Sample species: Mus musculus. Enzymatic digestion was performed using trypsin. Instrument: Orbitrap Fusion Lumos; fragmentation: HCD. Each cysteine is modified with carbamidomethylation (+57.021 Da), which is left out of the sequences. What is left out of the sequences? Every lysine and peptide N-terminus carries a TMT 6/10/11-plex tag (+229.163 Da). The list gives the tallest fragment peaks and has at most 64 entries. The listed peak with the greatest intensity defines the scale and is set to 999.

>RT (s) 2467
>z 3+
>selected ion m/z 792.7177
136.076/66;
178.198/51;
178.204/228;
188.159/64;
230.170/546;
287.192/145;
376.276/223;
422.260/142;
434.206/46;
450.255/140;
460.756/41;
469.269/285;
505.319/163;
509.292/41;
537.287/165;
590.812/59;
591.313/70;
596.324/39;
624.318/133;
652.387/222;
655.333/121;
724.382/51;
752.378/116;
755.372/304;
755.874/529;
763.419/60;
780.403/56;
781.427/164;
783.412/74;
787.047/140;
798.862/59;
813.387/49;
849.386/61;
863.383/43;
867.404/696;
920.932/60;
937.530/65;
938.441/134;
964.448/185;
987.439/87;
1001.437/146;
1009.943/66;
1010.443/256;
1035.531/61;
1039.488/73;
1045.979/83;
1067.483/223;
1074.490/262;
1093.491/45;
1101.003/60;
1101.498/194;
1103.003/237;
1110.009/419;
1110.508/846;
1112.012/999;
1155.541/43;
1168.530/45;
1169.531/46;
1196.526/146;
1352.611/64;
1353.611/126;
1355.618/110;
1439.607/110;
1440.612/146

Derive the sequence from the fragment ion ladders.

The precursor sits at m/z 792.7177 with charge 3+, so the neutral mass is 2375.131 Da.

y ladder, read from the C-terminal end, beginning with water plus a proton (19.018):
y1 376.276: +357.258 = K(+229.16)
y2 505.319: +129.043 = E
y3 652.387: +147.068 = F
y4 781.427: +129.040 = E
y5 937.530: +156.103 = R
Intact peptide (MH+) less the final y ion: 1438.61 = a stretch of undetermined residues

Reading the b ions from the N-terminus, with a proton (1.007) as the start:
b1 287.192: +286.185 = G with the terminal +229.16
b2 450.255: +163.063 = Y
b3 537.287: +87.032 = S
b4 624.318: +87.031 = S
b5 752.378: +128.060 = Q
b6 867.404: +115.026 = D
b7 938.441: +71.037 = A
b8 1067.483: +129.042 = E
b9 1196.526: +129.043 = E
b11 1439.607: +243.081 = a gap that fits D + Q, or E + N, or G + W (order open)

What the steps support is GYSSQDAEE<gap 243.081>REFEK; they leave the rest open.

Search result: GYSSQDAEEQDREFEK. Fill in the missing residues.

243.081: QD, 243.086 by calculation
Calculated mass 2375.128 Da; observed 2375.131 Da.

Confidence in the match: 99%
Interpreted peaks:
| m/z | ion |
|---|---|
| 136.076 | imm. Y |
| 230.170 | cleaved tag |
| 287.192 | b1 |
| 376.276 | y1 |
| 422.260 | a2 |
| 450.255 | b2 |
| 460.756 | y5-NH3²⁺ |
| 469.269 | y5²⁺ |
| 505.319 | y2 |
| 509.292 | a3 |
| 537.287 | b3 |
| 590.812 | y7²⁺ |
| 591.313 | y7²⁺+i |
| 596.324 | a4 |
| 624.318 | b4 |
| 652.387 | y3 |
| 655.333 | y8²⁺ |
| 724.382 | a5 |
| 752.378 | b5 |
| 755.372 | y10²⁺ |
| 755.874 | y10²⁺+i |
| 763.419 | y4-H2O |
| 781.427 | y4 |
| 787.047 | precursor-NH3³⁺ |
| 849.386 | b6-H2O |
| 867.404 | b6 |
| 937.530 | y5 |
| 938.441 | b7 |
| 1035.531 | y6-NH3 |
| 1039.488 | a8 |
| 1067.483 | b8 |
| 1168.530 | a9 |
| 1169.531 | a9+i |
| 1196.526 | b9 |
| 1439.607 | b11 |
| 1440.612 | b11+i |